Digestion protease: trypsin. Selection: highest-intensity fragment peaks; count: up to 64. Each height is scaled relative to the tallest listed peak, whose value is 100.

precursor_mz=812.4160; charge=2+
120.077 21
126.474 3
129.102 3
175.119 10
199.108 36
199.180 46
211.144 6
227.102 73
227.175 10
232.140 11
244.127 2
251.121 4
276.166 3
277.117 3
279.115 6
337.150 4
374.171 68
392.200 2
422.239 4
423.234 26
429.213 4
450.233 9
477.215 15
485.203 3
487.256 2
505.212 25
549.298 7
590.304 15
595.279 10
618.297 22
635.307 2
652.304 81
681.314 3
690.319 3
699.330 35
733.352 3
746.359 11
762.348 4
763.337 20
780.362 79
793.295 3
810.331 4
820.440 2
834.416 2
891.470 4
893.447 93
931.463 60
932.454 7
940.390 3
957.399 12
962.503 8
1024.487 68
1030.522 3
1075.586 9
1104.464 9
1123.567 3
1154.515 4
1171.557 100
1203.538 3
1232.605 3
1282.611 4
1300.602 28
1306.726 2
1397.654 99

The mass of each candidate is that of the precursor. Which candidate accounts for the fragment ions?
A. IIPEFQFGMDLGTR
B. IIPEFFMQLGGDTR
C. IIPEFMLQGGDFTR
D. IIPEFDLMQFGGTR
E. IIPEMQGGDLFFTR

The answer is IIPEFMLQGGDFTR, option C.

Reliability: 99%
Peak annotations:
* 1171.557 = y10
* 1397.654 = y12
* 893.447 = y8
* 652.304 = y6
* 780.362 = y7
* 227.102 = int. PE
* 1024.487 = y9
* 374.171 = int. PEF
* 199.180 = a2
* 199.108 = int. PE-CO
* 699.330 = y12²⁺
* 1300.602 = y11
* 423.234 = y3
* 505.212 = int. PEFM
* 618.297 = int. PEFML
* 763.337 = y7-NH3
* 227.175 = b2
* 595.279 = y5
* 175.119 = y1
* 279.115 = int. FM
* 211.144 = int. IP
* 251.121 = int. FM-CO
* 762.348 = y7-H2O
* 690.319 = y12-H2O²⁺
* 276.166 = y2
* 277.117 = int. EF
* 392.200 = int. FML
* 487.256 = int. IPEF